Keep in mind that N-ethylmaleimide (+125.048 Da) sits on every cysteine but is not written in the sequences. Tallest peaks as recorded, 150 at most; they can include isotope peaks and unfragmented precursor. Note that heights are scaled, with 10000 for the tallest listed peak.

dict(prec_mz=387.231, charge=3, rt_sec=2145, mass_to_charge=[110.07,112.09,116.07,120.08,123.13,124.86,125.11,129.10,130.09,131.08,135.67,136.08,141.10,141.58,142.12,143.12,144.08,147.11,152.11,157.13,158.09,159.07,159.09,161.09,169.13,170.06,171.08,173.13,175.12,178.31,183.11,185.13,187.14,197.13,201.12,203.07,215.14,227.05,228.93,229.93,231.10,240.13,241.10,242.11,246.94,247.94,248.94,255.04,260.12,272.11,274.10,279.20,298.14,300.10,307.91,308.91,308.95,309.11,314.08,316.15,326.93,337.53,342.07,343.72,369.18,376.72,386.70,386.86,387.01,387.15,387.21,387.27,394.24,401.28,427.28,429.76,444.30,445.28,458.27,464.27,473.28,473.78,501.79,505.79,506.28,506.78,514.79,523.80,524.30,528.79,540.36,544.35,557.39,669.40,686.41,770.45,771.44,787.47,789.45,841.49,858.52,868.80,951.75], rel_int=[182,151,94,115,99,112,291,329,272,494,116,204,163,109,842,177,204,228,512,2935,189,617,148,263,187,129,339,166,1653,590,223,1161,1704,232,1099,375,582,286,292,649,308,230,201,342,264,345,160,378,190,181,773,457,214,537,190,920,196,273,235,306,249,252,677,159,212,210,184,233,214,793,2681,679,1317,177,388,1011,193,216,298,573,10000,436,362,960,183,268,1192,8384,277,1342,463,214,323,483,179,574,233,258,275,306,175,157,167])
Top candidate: LTSATEIIRR
ID confidence: 99%
Mods: none | Elemental formula: C49H90N16O16 | Explained intensity: 53% | Cleavages seen: 8 of 9 | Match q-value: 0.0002
Assignments: 175.12 (y1 +R) | 444.30 (y3 +IR) | 557.39 (y4 +I) | 279.20 (y4(2+)) | 343.72 (y5(2+) +E) | 787.47 (y6 +T) | 394.24 (y6(2+)) | 858.52 (y7 +A) | 429.76 (y7(2+)) | 473.28 (y8(2+) +S) | 523.80 (y9(2+) +T) | 215.14 (b2 +LT) | 158.09 (y1-NH3) | 427.28 (y3-NH3) | 540.36 (y4-NH3) | 669.40 (y5-NH3) | 770.45 (y6-NH3) | 841.49 (y7-NH3) | 464.27 (y8-H2O(2+)) | 514.79 (y9-H2O(2+)) | 197.13 (b2-H2O) | 187.14 (a2) | 131.08 (internal-SA-CO) | 159.07 (internal-SA) | 231.10 (internal-TE) | 242.11 (internal-TSA-H2O) | 260.12 (internal-TSA) | 112.09 (imm R-NH3) | 473.78 (y8(2+) 13C) | 524.30 (y9(2+) 13C)

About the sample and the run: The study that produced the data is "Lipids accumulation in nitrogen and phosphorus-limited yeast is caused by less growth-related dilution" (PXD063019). The study covers Yarrowia lipolytica and Rhodotorula toruloides. Sample details: strain: IFO0880; material: cells; method: label-free data-dependent acquisition, Orbitrap Fusion Lumos. Enzyme: trypsin. The peptide ions were fragmented by HCD.